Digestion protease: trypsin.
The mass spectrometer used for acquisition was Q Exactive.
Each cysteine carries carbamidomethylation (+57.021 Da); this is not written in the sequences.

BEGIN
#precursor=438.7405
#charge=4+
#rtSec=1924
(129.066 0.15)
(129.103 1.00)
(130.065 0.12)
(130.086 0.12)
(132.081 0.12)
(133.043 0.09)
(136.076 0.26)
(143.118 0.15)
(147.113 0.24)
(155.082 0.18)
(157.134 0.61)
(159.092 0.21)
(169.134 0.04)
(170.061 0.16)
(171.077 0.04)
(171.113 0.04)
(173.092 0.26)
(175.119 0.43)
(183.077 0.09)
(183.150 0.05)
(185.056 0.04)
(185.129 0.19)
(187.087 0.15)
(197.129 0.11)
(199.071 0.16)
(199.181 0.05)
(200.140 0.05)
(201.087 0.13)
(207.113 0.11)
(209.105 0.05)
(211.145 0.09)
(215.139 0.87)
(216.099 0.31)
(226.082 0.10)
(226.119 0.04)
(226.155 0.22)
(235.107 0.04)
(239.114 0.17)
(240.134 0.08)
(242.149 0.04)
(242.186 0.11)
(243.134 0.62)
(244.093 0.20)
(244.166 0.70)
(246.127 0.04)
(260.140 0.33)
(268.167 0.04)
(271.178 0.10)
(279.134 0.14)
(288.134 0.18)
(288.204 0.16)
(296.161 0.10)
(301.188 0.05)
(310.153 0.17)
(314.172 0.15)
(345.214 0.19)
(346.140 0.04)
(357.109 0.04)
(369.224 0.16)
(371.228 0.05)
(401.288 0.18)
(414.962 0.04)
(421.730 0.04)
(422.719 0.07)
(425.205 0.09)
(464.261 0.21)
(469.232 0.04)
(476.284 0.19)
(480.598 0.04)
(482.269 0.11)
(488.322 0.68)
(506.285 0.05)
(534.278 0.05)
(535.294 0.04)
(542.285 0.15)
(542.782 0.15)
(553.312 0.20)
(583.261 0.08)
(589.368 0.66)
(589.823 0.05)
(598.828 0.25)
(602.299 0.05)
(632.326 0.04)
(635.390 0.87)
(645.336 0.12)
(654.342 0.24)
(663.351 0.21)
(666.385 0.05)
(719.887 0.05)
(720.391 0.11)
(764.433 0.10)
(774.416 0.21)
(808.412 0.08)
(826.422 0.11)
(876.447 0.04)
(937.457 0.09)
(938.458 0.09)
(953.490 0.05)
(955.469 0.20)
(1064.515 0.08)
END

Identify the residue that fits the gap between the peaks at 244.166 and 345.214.
It works out to 101.048, which fits threonine (T) (residue mass 101.048).

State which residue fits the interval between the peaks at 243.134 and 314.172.
Spacing 71.038 -> alanine (A), residue mass 71.037.

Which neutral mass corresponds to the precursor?
It comes to 1750.933 Da, via (m/z − 1.00728) × 4.

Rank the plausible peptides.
{"LEALELKECLAHTPK": "high"}

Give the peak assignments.
* 129.103 = y1-H2O
* 215.139 = a2
* 244.166 = y2
* 243.134 = b2
* 598.828 = y10 2+
* 654.342 = y11-H2O 2+
* 147.113 = y1
* 226.155 = y2-H2O
* 663.351 = y11 2+
* 464.261 = y4-H2O
* 955.469 = y8
* 553.312 = y5
* 345.214 = y3
* 310.153 = internal AHT
* 314.172 = b3
* 542.782 = y9 2+ 13C
* 542.285 = y9 2+
* 130.086 = y1-NH3
* 826.422 = y7
* 482.269 = y4
* 296.161 = b3-H2O
* 938.458 = y8-H2O 13C
* 937.457 = y8-H2O
* 133.043 = Imm-C(cam)
* 808.412 = y7-H2O
* 719.887 = y12 2+
* 371.228 = internal ELK
* 589.823 = y10-H2O 2+
* 469.232 = y8-H2O 2+

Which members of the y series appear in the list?
y1, y2, y3, y4, y5, y7, y8, y9, y10, y11 and y12.

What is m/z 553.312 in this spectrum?
That peak, m/z 553.312, is y5: the last 5 residues (AHTPK), charge 1+.

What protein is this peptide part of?
Glutathione S-transferase omega-1 (Gsto1, O09131), residues 183 to 197.

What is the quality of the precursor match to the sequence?
The m/z calculates to 438.7395, so the error is +2.4 ppm.